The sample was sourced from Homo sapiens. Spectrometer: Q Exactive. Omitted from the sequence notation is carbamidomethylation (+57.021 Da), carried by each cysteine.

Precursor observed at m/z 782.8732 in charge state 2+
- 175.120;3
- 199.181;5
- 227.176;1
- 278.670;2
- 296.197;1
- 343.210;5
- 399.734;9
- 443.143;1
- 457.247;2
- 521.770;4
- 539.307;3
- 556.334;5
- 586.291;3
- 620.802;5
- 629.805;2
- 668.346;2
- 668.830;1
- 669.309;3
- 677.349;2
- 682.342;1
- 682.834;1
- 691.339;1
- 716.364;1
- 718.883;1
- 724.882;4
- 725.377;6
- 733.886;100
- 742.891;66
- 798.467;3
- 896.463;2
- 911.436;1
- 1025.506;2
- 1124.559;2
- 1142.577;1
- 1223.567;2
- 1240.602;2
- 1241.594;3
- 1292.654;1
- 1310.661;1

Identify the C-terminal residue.
R = arginine.

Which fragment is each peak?
y1 +R	175.12
y3 +PA	343.21
y5 +GR	556.33
y7 +LE	798.47
y7++	399.73
y8++ +D	457.25
y9++ +E	521.77
y10++ +E	586.29
b2 +LI	227.18
y5-NH3	539.31
y6-NH3	668.35
y8-NH3	896.46
y9-NH3	1025.51
y11-H3PO4	1240.60
y11-H3PO4++	620.80
y12-H3PO4++	677.35
b3-H3PO4	296.20
b6-H3PO4	669.31
b8-H3PO4	911.44
b10-H3PO4	1124.56
b12-H3PO4	1292.65
a2	199.18
p-H3PO4++	733.89

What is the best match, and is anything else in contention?
LIS(ph)EEDLEGRPAR
Certainty: 99%

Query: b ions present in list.
b2.

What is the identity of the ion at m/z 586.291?
Assignment for m/z 586.291: y10++, i.e. the last 10 residues (EEDLEGRPAR), charge 2+.